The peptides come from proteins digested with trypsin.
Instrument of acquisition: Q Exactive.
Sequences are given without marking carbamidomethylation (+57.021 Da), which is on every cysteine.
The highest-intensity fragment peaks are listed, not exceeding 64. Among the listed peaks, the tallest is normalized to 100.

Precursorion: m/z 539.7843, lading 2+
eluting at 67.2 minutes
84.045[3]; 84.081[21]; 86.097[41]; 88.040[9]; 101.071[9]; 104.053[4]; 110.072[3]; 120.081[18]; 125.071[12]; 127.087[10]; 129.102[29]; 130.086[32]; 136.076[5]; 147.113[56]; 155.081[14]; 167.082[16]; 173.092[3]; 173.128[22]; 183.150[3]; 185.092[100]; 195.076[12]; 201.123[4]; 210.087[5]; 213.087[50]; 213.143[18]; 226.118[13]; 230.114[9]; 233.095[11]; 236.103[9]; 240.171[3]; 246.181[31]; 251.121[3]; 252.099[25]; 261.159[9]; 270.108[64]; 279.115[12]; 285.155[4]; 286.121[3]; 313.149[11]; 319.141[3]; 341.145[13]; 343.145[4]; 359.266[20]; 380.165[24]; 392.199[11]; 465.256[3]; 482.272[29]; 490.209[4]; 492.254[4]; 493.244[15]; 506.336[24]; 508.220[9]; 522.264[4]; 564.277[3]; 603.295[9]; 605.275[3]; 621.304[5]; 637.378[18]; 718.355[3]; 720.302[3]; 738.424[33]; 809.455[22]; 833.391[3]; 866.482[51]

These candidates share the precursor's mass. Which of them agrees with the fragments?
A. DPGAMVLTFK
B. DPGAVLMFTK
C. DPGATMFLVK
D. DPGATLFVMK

C
Matched b and y ions stand at 8 for A, 8 for B, 14 for C and 9 for D.

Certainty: secure, 99%
Fragment assignments: K-NH3 immonium 84.08 | L/I immonium 86.10 | a(1) 88.04 | M immonium 104.05 | F immonium 120.08 | int. PG-CO 127.09 | y(1)-H2O 129.10 | y(1)-NH3 130.09 | y(1) 147.11 | int. PG 155.08 | int. AT 173.09 | a(2) 185.09 | b(2)-H2O 195.08 | b(2) 213.09 | int. PGA 226.12 | int. GAT 230.11 | int. TM 233.10 | y(2) 246.18 | int. MF-CO 251.12 | b(3)-H2O 252.10 | int. FL 261.16 | b(3) 270.11 | int. MF 279.12 | a(4) 313.15 | b(4) 341.15 | y(3) 359.27 | int. TMF 380.17 | int. MFL 392.20 | y(9)^2+ 482.27 | int. TMFL 493.24 | y(4) 506.34 | int. PGATMF 605.28 | y(5) 637.38 | b(7) 720.30 | y(6) 738.42 | y(7) 809.46 | b(8) 833.39 | y(8) 866.48